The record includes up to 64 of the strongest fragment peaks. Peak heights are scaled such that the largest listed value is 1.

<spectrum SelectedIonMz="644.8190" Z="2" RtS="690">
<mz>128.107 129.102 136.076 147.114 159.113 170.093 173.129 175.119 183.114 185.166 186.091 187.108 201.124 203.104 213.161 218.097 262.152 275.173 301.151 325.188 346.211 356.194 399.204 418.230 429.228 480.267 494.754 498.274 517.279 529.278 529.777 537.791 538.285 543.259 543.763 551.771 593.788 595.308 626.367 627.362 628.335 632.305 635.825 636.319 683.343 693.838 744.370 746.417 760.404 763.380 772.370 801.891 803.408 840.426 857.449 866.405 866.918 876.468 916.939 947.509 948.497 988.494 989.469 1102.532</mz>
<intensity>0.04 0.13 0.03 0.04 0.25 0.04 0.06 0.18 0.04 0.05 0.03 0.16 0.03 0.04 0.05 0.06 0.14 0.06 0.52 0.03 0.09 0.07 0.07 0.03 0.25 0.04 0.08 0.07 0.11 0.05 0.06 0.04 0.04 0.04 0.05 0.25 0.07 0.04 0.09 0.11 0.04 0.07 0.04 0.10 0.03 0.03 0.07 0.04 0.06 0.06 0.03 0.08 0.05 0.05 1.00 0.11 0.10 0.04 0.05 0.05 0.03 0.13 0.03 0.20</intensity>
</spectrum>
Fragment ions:
175.119,y1 +R
517.279,y4 +NVE
632.305,y5 +D
760.404,y6 +K
857.449,y7 +P
429.228,y7^2
988.494,y8 +M
494.754,y8^2
1102.532,y9 +N
551.771,y9^2
187.108,b2 +SV
301.151,b3 +N
772.370,b7
840.426,y7-NH3
543.259,y9-NH3^2
159.113,a2
744.370,a7
635.825,precursor-H2O^2
683.343,int(PKDNVE)
543.763,y9-NH3^2 iso1
Ranked matches:
1. SVNMPKDNVER [99%]
Modifications: none | Molecular formula: C52H89N17O19S | Error: -0.5 ppm | Explained intensity: 59% | Protein: Probable transcriptional regulatory protein Celly_2583 (Celly_2583, F0RIQ6) | Protein positions: 56-66 | Residues the ladder does not order: S1-V2, N8-E10

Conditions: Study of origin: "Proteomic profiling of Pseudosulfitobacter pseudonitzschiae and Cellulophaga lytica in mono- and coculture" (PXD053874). The study's record names Cellulophaga lytica and Pseudosulfitobacter pseudonitzschiae. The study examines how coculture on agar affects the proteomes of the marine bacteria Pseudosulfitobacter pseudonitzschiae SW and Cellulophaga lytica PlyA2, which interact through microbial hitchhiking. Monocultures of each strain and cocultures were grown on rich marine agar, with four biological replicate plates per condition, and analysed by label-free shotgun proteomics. Sample conditions: material: cells from agar colonies; medium: RMAR agar (1.2% agar). Peptides were produced with trypsin as the protease. The spectra come from Orbitrap Exploris 480, and fragmentation was by HCD.